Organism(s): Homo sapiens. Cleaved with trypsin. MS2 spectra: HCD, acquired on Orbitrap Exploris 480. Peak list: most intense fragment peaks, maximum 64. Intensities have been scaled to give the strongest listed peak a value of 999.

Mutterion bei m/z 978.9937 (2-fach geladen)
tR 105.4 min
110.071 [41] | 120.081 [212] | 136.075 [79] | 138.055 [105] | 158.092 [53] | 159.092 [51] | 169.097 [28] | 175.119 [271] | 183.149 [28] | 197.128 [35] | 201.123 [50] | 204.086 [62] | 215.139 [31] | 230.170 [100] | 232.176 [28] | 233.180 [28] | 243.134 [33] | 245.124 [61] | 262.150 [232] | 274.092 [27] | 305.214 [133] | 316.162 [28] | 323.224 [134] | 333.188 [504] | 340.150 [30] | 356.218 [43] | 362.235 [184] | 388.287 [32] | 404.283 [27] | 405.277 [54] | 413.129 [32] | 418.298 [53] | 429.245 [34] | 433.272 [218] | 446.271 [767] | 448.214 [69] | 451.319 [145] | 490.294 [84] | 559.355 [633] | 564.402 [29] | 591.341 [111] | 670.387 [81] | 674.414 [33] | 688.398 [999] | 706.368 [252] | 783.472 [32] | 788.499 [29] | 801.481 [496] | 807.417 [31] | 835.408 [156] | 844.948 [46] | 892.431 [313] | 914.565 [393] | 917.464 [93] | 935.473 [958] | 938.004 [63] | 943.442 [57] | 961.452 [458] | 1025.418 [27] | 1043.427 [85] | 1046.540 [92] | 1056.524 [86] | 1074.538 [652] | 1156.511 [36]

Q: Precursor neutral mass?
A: The calculation (m/z − 1.00728) × 2 returns 1955.973 Da.

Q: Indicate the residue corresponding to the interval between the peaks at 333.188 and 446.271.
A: That is a gap of 113.083, so it matches leucine or isoleucine (L/I) (residue mass 113.084).

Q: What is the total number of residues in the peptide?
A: The peptide has 16 residues.

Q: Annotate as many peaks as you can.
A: 158.092 y_1-NH3, 175.119 y_1, 215.139 IE-CO internal, 243.134 IE internal, 245.124 y_2-NH3, 262.150 y_2, 305.214 cleaved tag, 316.162 y_3-NH3, 333.188 y_3, 356.218 LIE internal, 362.235 b_1, 405.277 a_2, 429.245 y_4-NH3, 433.272 b_2, 446.271 y_4, 490.294 b_3, 559.355 y_5, 591.341 b_4, 670.387 y_6-H2O, 688.398 y_6, 706.368 b_5, 783.472 y_7-H2O, 801.481 y_7, 807.417 a_6, 835.408 b_6, 892.431 b_7, 914.565 y_8, 1025.418 b_8-H2O, 1043.427 b_8, 1156.511 b_9

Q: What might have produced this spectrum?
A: [TMTpro]-GAGTDEGC[Trioxidation]LIEILASR
Certainty: 90%